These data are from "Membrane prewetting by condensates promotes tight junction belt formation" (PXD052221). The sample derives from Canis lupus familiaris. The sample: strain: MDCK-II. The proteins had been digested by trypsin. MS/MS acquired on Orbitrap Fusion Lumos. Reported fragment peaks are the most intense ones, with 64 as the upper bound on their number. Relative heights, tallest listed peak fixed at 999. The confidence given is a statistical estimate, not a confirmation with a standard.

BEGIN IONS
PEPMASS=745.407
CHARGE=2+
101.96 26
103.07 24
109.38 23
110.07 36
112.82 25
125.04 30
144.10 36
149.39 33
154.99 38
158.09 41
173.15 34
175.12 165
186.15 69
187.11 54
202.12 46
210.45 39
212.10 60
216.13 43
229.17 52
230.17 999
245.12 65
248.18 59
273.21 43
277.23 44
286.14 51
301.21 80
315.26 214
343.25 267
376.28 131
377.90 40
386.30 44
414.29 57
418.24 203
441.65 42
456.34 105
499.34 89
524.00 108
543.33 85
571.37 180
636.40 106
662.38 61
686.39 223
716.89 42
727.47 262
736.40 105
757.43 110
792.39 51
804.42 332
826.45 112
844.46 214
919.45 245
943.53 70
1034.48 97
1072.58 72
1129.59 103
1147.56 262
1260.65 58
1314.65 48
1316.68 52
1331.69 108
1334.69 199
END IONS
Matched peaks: y1 +R 175.12; y4 +GVS 418.24; y8 804.42; y9 +D 919.45; y10 +D 1034.48; y11 +L 1147.56; b1 +[+229.1629]-I 343.25; b2 +L 456.34; b3 +D 571.37; b4 +D 686.39; b5 +A 757.43; b6 +S 844.46; b7 +V 943.53; b8 +E 1072.58; b9 +G 1129.59; y1-NH3 158.09; y2-NH3 245.12; b6-H2O 826.45; a1 315.26; parent-H2O^2 736.40; int SV 187.11; int VEG 286.14; intact tag 230.17
Suggested sequence: [+229.1629]-ILDDASVEGVSR [99%]
Monoisotopic mass: 1488.7987 Da | Share of listed intensity explained: 64% | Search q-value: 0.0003 | Measured neutral mass: 1488.799 Da